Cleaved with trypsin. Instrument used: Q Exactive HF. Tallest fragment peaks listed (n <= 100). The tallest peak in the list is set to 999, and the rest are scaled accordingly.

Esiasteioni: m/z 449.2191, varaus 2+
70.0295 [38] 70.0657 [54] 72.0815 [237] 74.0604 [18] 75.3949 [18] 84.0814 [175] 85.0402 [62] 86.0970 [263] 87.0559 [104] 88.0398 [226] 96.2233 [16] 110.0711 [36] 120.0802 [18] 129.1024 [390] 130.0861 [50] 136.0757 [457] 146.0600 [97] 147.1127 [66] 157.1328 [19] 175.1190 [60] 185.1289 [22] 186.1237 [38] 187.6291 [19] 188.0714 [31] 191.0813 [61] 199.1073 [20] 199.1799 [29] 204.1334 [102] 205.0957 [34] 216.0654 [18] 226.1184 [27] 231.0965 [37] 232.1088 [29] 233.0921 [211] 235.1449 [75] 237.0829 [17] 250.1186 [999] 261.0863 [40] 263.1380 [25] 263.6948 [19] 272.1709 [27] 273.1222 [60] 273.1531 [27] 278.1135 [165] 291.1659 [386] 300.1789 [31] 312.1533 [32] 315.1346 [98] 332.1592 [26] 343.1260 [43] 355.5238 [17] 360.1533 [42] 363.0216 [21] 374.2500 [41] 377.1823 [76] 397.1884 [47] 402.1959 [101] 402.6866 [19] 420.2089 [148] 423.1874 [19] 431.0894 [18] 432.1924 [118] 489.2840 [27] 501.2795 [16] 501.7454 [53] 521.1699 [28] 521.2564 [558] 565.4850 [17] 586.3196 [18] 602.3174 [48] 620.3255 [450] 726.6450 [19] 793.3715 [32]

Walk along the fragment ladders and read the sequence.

The precursor is at m/z 449.2191, its charge is 2+, and its neutral mass is 896.424 Da.

Starting from water plus a proton (19.018), the y series reads from the C-terminus:
y1 147.1127: +128.0949 = K
y2 204.1334: +57.0207 = G
y3 291.1659: +87.0325 = S
y4 420.2089: +129.0430 = E
y5 521.2564: +101.0475 = T
y6 620.3255: +99.0691 = V
From the final y ion to the whole peptide (MH+): 277.11 = possibly N + Y

b ions in order from the N-terminus, measured from a proton (1.007):
b2 278.1135: +277.1062 = possibly N + Y
b3 377.1823: +99.0688 = V

Sequence with mass gaps: [277.1062]VTESGK.

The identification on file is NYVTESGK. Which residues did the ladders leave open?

277.1062 = NY (calculated 277.106)
Its calculated mass is 896.424 Da, and the precursor gives 896.424.

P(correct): 99%
Annotation: 147.1127 is y1 +K; 204.1334 is y2 +G; 291.1659 is y3 +S; 420.2089 is y4 +E; 521.2564 is y5 +T; 620.3255 is y6 +V; 278.1135 is b2 +NY; 377.1823 is b3 +V; 129.1024 is y1-H2O; 130.0861 is y1-NH3; 186.1237 is y2-H2O; 273.1531 is y3-H2O; 402.1959 is y4-H2O; 602.3174 is y6-H2O; 261.0863 is b2-NH3; 360.1533 is b3-NH3; 87.0559 is a1; 250.1186 is a2; 231.0965 is TE internal; 235.1449 is YV-CO internal; 263.1380 is YV internal; 72.0815 is Imm-V; 74.0604 is Imm-T; 84.0814 is Imm-K-NH3; 136.0757 is Imm-Y